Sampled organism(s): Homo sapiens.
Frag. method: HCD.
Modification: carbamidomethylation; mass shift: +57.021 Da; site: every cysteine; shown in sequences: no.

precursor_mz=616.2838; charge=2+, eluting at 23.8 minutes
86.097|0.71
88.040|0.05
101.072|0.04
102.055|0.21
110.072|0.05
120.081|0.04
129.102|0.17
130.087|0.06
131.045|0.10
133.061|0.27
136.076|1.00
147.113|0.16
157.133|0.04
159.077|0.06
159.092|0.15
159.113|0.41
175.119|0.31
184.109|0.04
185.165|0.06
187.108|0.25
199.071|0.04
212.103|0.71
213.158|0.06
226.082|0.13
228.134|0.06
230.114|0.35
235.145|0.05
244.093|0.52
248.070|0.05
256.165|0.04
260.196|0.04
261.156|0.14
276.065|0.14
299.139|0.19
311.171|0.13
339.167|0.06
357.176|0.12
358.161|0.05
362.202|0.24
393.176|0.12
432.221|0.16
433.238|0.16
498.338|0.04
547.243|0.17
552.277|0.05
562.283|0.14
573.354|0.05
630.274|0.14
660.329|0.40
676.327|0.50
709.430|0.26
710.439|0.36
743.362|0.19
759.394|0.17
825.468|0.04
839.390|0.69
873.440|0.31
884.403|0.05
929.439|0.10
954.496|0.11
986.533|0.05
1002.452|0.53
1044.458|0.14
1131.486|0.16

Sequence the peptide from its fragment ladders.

Precursor (2+) at m/z 616.2838: neutral mass 1230.553 Da.

Series: y; read from: C-terminus; start: water plus a proton (19.018):
y1 147.113: +128.095 = K
y 261.156: +114.043 = possibly N, or G + G
y 362.202: +101.046 = T
y 433.238: +71.036 = A
y 562.283: +129.045 = E
y 676.327: +114.044 = N
y 839.390: +163.063 = Y
y 1002.452: +163.062 = Y
MH+ - last y ion: 229.11 = a gap consistent with Q + T

b series from the N-terminal end, starting value H+ (1.007):
b1 131.045: +130.038 = S with the terminal +43.01
b2 230.114: +99.069 = V
b3 393.176: +163.062 = Y

Combined: (carb)-SVYYNEAT[gap 114.043]K. These steps give only the mass of each gap.

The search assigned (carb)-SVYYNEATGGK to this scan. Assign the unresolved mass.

GG accounts for the 114.043 gap (calc. 114.043).
Whole peptide: calculated 1230.552 Da, measured 1230.553.

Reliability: near certain, 99%
Ions assigned:
| m/z | ion |
|---|---|
| 147.113 | y1 |
| 261.156 | y3 |
| 362.202 | y4 |
| 433.238 | y5 |
| 562.283 | y6 |
| 676.327 | y7 |
| 839.390 | y8 |
| 1002.452 | y9 |
| 131.045 | b1 |
| 230.114 | b2 |
| 393.176 | b3 |
| 129.102 | y1-H2O |
| 130.087 | y1-NH3 |
| 187.108 | y2-NH3 |
| 212.103 | b2-H2O |
| 159.077 | TG internal |
| 226.082 | NE-H2O internal |
| 244.093 | NE internal |
| 102.055 | immonium E |
| 136.076 | immonium Y |